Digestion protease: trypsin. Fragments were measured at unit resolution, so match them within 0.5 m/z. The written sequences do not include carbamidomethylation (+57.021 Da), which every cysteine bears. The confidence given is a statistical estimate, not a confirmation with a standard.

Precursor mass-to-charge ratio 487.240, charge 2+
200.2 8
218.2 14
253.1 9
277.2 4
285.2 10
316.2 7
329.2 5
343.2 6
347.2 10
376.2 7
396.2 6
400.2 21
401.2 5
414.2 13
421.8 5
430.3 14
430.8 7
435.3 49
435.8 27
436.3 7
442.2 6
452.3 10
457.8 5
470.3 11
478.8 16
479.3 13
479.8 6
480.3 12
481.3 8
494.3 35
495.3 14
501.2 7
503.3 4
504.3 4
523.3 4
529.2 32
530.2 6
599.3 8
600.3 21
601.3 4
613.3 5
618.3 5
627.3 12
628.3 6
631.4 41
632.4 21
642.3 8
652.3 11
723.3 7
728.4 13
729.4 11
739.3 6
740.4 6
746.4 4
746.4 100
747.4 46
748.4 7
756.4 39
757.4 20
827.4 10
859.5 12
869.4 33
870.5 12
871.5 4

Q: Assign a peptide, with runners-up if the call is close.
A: NIDHFEAK - almost certain, 99%

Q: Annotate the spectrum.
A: y2 218.2 | y5²⁺ 316.2 | y3-H2O 329.2 | b3 343.2 | y3 347.2 | b7²⁺ 414.2 | y7²⁺ 430.3 | a4 452.3 | b4 480.3 | y4 494.3 | y4+i 495.3 | a5 599.3 | y5-H2O 613.3 | b5 627.3 | b5+i 628.3 | y5 631.4 | y5+i 632.4 | y6-H2O or a6 728.4 | b6-NH3 739.3 | y6 746.4 | y6+i 747.4 | b6 756.4 | b6+i 757.4 | b7 827.4 | y7 859.5